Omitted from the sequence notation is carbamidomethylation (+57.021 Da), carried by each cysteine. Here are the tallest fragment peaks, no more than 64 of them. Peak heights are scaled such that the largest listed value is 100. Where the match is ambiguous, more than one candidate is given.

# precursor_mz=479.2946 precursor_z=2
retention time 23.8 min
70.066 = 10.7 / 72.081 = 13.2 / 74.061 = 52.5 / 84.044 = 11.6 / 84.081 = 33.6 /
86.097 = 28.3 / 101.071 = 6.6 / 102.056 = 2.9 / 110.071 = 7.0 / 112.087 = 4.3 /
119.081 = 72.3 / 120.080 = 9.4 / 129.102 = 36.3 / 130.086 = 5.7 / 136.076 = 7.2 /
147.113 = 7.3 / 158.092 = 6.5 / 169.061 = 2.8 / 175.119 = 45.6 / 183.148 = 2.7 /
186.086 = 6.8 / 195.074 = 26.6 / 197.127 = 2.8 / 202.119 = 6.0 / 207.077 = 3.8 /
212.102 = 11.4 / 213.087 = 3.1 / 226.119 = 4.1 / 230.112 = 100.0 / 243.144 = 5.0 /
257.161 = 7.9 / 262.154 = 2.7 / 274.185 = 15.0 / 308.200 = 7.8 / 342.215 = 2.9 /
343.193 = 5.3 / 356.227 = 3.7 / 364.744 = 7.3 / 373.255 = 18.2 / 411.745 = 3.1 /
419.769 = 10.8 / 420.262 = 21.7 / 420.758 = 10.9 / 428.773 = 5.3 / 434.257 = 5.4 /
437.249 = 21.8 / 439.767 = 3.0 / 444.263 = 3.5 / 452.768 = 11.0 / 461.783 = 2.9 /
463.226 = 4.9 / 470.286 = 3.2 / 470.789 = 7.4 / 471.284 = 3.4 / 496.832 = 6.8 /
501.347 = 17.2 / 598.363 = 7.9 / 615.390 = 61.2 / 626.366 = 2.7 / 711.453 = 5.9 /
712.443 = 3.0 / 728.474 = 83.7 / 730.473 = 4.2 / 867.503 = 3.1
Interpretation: TQINKVVR
Est. probability: 99%
Other possibilities: none found
Intensity explained: 66%
Observed mass: 956.575 Da
Residues the ladder does not order: none
Labelled peaks: 230.11 is b2; 728.47 is y6; 615.39 is y5; 74.06 is a1; 175.12 is y1; 84.08 is imm(K-NH3); 86.10 is imm(L/I); 420.26 is y7-NH3^2; 373.26 is y3; 501.35 is y4; 274.19 is y2; 72.08 is imm(V); 84.04 is imm(Q-NH3); 212.10 is b2-H2O; 598.36 is y5-NH3; 257.16 is y2-NH3; 308.20 is y5^2; 470.79 is parent-NH3^2; 364.74 is y6^2; 101.07 is imm(Q); 158.09 is y1-NH3; 202.12 is a2; 711.45 is y6-NH3; 343.19 is b3; 428.77 is y7^2; 243.14 is internal-NK; 112.09 is imm(R-NH3); 356.23 is y3-NH3; 470.29 is parent-H2O^2; 213.09 is b2-NH3

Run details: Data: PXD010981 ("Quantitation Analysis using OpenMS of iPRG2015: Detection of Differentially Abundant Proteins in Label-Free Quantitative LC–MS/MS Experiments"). Biological source: Saccharomyces cerevisiae. Experimental condition: strain: S288c (ATCC 204508); material: tryptic digest of whole cells with spiked-in protein digests; spike-in mixture: sample 1. Digestion was done with trypsin. Instrument and fragmentation method: Q Exactive, HCD.